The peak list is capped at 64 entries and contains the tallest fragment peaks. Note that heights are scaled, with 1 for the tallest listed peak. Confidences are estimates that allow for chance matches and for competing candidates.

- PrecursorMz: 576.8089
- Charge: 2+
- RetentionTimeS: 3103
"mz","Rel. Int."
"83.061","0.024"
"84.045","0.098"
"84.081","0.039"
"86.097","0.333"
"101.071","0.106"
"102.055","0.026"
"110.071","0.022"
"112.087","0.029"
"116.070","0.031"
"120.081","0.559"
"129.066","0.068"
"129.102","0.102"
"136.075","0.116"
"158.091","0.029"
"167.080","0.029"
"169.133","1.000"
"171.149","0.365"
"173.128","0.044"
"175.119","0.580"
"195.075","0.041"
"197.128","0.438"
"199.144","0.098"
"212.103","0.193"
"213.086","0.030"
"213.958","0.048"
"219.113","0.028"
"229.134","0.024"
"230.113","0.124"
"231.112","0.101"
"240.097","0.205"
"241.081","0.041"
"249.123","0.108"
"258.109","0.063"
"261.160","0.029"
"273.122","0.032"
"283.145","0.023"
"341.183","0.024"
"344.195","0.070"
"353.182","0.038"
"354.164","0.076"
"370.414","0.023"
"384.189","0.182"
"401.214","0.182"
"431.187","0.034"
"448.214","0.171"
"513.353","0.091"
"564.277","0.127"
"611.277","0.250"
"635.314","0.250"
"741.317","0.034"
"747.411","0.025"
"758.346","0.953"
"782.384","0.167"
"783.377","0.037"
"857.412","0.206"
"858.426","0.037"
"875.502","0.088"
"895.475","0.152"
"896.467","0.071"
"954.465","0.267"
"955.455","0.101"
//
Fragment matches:
112.087 → imm. R-NH3
120.081 → imm. F
136.075 → imm. Y
158.091 → y1-NH3
169.133 → int VP-CO
171.149 → a2
175.119 → y1
197.128 → int VP
199.144 → b2
273.122 → y2-NH3
344.195 → int PVF
431.187 → y4-NH3
448.214 → y4
564.277 → int PVFYG
611.277 → y5
741.317 → y6-NH3
758.346 → y6
857.412 → y7
954.465 → y8
Interpretation: VVPVFYGTDR
Probability: 99%
Competing matches: n/a
Calculated monoisotopic mass: 1151.5975 Da; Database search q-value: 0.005; Order not shown by the fragments: G7-D9

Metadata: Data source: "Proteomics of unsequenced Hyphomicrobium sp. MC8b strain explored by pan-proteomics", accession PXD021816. This one is from Hyphomicrobium sp. MC8b. Sample details: strain: MC8b; material: cells; medium: mineral minimal medium; time: exponential phase; genome: PRJEB40967. The peptides result from digestion with trypsin. Instrument of acquisition: Q Exactive HF.